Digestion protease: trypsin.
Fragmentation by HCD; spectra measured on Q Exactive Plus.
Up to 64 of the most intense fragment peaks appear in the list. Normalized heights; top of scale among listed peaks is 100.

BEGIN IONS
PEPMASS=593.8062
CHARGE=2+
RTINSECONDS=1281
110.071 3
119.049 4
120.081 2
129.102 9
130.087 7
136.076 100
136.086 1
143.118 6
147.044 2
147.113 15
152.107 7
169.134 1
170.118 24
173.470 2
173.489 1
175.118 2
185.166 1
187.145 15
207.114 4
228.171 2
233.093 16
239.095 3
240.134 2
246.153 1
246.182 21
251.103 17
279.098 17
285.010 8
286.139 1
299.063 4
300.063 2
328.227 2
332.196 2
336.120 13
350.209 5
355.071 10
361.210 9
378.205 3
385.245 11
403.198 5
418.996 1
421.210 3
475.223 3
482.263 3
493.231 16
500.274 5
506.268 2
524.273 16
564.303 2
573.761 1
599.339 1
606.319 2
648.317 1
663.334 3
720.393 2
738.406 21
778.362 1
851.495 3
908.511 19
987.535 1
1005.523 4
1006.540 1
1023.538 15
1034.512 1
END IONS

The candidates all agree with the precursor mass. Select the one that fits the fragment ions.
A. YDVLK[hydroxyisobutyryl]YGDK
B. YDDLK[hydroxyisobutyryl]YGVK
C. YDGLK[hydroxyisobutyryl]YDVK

Pick C, YDGLK[hydroxyisobutyryl]YDVK. Tally of matched b and y ions: 4 for A, 5 for B and 11 for C.

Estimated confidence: 90%
What each peak is: 129.102 y(1)-H2O, 130.087 y(1)-NH3, 136.076 imm Y, 147.113 y(1), 228.171 y(2)-H2O, 246.182 y(2), 251.103 a(2), 279.098 b(2), 286.139 internal-DGL, 328.227 internal-LK[hydroxyisobutyryl], 336.120 b(3), 350.209 internal-K[hydroxyisobutyryl]Y-CO, 361.210 y(3), 378.205 internal-K[hydroxyisobutyryl]Y, 385.245 internal-GLK[hydroxyisobutyryl], 493.231 internal-K[hydroxyisobutyryl]YD, 500.274 internal-DGLK[hydroxyisobutyryl], 506.268 y(4)-H2O, 524.273 y(4), 606.319 internal-LK[hydroxyisobutyryl]YD, 663.334 b(5), 720.393 y(5)-H2O, 738.406 y(5), 851.495 y(6), 908.511 y(7), 1005.523 y(8)-H2O, 1023.538 y(8)